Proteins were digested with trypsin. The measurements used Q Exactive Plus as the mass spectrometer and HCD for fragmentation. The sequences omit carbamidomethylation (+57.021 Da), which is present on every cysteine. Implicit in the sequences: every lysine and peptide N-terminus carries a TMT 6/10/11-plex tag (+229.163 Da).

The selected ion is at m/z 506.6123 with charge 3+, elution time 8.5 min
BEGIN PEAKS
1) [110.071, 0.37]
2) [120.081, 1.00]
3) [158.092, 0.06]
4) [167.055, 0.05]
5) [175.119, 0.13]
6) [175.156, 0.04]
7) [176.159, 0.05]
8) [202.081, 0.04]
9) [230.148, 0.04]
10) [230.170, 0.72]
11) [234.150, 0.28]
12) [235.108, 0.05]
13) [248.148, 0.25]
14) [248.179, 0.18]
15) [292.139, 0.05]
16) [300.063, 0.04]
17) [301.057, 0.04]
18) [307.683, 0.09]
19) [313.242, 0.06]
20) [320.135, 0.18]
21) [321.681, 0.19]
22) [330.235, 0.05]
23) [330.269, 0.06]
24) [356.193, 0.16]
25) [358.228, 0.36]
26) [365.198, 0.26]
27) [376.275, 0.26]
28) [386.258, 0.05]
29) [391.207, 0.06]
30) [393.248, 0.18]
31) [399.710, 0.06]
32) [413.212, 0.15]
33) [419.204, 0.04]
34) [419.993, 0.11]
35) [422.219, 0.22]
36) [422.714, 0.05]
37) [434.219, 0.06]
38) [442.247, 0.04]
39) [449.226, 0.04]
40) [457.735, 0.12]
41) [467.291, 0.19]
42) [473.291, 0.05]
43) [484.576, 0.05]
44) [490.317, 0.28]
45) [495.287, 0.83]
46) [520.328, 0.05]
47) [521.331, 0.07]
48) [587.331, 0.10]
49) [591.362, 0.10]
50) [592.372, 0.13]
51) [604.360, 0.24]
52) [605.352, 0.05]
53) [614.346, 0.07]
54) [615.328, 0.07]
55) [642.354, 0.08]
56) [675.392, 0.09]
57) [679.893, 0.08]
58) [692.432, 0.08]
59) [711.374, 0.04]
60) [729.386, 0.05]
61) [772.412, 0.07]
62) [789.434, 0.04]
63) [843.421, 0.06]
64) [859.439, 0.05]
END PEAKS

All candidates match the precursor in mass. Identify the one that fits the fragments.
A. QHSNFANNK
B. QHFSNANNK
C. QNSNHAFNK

Answer: B

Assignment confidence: secure
Ion assignments: 110.071 (immonium H), 120.081 (immonium F), 202.081 (SN internal), 230.170 (intact tag), 235.108 (FS internal), 248.148 (b2++), 321.681 (b3++), 330.235 (a1), 356.193 (b4-H2O++), 358.228 (b1), 365.198 (b4++), 376.275 (y1), 413.212 (b5-H2O++), 422.219 (b5++), 449.226 (b6-NH3++), 457.735 (b6++), 467.291 (a2), 473.291 (y2-NH3), 490.317 (y2), 495.287 (b2), 587.331 (y3-NH3), 604.360 (y3), 642.354 (b3), 675.392 (y4), 711.374 (b4-H2O), 729.386 (b4), 772.412 (y5-NH3), 789.434 (y5), 843.421 (b5), 859.439 (y6-NH3)